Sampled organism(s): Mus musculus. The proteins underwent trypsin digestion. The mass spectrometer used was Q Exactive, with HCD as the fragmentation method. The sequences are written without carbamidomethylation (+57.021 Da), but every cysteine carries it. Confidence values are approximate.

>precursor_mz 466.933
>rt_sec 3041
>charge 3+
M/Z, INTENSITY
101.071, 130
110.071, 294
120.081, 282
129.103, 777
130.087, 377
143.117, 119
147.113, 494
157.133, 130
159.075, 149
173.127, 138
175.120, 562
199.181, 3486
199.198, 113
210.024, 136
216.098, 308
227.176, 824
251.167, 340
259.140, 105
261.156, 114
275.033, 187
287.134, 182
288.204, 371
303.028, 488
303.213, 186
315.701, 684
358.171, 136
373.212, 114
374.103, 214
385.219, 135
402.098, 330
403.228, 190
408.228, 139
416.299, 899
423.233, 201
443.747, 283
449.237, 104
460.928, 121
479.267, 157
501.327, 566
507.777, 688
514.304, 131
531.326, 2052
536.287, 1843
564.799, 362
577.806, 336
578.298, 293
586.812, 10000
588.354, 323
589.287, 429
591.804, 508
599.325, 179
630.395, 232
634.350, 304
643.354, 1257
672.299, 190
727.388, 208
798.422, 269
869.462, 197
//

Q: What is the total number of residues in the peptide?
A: It has 14 residues.

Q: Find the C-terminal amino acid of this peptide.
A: Arginine, written R.

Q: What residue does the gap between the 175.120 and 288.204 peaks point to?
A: The gap equals 113.084 and corresponds to leucine or isoleucine (L/I), which has a residue mass of 113.084.

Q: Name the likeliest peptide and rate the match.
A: IITGGAAAQDGRLR
Confidence: high, 99%

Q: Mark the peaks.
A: y12^2 = 586.812, a2 = 199.181, y11^2 = 536.287, y13^2 = 643.354, b2 = 227.176, y10^2 = 507.777, y4 = 501.327, y1 = 175.120, y2 = 288.204, y4^2 = 251.167, y12-18^2 = 577.806, internal TGG = 216.098, y13-18^2 = 634.350, y12-17^2 = 578.298, y8^2 = 443.747, y7-17 = 798.422, y6-17 = 727.388, y8-17 = 869.462, internal TGGA = 287.134, y5-17 = 599.325, y9^2 = 479.267, internal TG = 159.075, y7^2 = 408.228, immonium Q = 101.071, precursor-18^3 = 460.928

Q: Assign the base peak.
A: Assignment for m/z 586.812: y12^2, i.e. the last 12 residues (TGGAAAQDGRLR), charge 2+.

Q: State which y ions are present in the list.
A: y1, y2, y4, y7, y8, y9, y10, y11, y12 and y13.